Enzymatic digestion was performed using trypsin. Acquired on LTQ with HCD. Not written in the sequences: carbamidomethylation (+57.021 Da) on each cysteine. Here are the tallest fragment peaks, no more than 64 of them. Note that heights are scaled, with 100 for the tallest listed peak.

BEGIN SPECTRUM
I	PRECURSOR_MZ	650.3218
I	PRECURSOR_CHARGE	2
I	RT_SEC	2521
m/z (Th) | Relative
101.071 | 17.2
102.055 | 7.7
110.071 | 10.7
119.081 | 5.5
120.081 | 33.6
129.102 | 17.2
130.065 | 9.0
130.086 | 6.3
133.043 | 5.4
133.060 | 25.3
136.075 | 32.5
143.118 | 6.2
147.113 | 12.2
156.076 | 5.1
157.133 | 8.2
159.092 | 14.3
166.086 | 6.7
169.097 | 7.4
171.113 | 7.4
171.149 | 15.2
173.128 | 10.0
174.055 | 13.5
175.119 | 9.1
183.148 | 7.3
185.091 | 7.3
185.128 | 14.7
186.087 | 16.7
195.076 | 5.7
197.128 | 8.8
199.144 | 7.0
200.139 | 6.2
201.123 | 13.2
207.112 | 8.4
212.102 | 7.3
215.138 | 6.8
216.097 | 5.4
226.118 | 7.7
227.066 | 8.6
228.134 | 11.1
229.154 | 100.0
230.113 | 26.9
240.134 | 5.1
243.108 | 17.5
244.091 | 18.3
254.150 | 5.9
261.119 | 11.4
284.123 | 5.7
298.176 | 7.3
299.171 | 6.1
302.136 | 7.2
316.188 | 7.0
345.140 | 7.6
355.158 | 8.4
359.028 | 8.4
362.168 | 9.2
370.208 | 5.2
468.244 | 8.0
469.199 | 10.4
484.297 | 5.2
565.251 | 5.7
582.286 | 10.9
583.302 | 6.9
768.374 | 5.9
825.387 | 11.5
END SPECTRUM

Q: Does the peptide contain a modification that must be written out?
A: None.

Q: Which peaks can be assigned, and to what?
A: [(101.071, "Q immonium"), (102.055, "E immonium"), (133.060, "y(1)"), (159.092, "W immonium"), (195.076, "b(2)-NH3"), (212.102, "b(2)"), (243.108, "y(2)-H2O"), (244.091, "y(2)-NH3"), (261.119, "y(2)"), (345.140, "y(3)-NH3"), (362.168, "y(3)"), (469.199, "b(4)"), (582.286, "b(5)"), (768.374, "b(6)"), (825.387, "b(7)")]

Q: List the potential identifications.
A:
1. NPQELWGLTQN	99%

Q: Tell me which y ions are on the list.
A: y1, y2 and y3.

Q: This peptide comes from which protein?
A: SUMO-activating enzyme subunit 2 (SAE2, Q9SJT1), residues 302 to 312 (shared; other genes: 4).

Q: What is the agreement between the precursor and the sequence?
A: Theory gives m/z 650.3200; the error is then +2.7 ppm.

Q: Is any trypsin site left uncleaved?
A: Missed sites: 0.